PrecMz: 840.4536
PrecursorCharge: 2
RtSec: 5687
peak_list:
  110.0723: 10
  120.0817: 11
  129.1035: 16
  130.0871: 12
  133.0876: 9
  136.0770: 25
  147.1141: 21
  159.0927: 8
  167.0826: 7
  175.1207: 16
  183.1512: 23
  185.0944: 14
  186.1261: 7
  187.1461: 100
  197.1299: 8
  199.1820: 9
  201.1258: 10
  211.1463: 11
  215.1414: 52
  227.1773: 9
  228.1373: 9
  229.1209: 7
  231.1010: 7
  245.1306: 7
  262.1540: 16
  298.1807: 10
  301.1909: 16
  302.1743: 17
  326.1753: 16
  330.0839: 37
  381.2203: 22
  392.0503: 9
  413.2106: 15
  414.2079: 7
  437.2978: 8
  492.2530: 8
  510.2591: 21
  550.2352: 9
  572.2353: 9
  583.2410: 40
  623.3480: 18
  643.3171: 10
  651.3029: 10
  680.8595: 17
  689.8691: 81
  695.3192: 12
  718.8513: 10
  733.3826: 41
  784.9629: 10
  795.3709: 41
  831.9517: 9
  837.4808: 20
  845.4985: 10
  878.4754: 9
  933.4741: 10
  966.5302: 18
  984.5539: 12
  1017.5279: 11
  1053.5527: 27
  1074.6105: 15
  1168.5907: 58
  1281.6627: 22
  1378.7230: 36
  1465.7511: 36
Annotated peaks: y_1 +K at 147.1141; y_3 +SF at 381.2203; y_4 +E at 510.2591; y_5 +I at 623.3480; y_7 +TI at 837.4808; y_8 +E at 966.5302; y_9 +S at 1053.5527; y_10 +D at 1168.5907; y_11 +L at 1281.6627; y_12 +P at 1378.7230; y_12 2+ at 689.8691; y_13 +S at 1465.7511; y_13 2+ at 733.3826; b_2 +TI at 215.1414; b_3 +S at 302.1743; y_1-H2O at 129.1035; y_1-NH3 at 130.0871; y_4-H2O at 492.2530; y_12-H2O 2+ at 680.8595; b_2-H2O at 197.1299; a_2 at 187.1461; precursor-NH3 2+ at 831.9517; int. SP-H2O at 167.0826; int. PL-CO at 183.1512; int. SP at 185.0944; int. II-CO at 199.1820; int. IS at 201.1258; int. PL at 211.1463; int. II at 227.1773; int. LD at 229.1209; int. ET at 231.1010; int. ISP at 298.1807; int. PLD at 326.1753; int. SPLD at 413.2106; immonium F at 120.0817
Hits: {"TISPLDSETIIESFK": "99%"}
PTMs: none
Theoretical neutral mass: 1678.8665 Da
Error: +15.5 ppm
Share of listed intensity explained: 67%
Bonds covered: 11 of 14
Precursor neutral mass: 1678.893 Da
Residues whose order the peaks leave open: T1-I2, T9-I10, S13-F14

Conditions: Protein cleavage by trypsin. MS instrument: Orbitrap Fusion | fragmentation: HCD.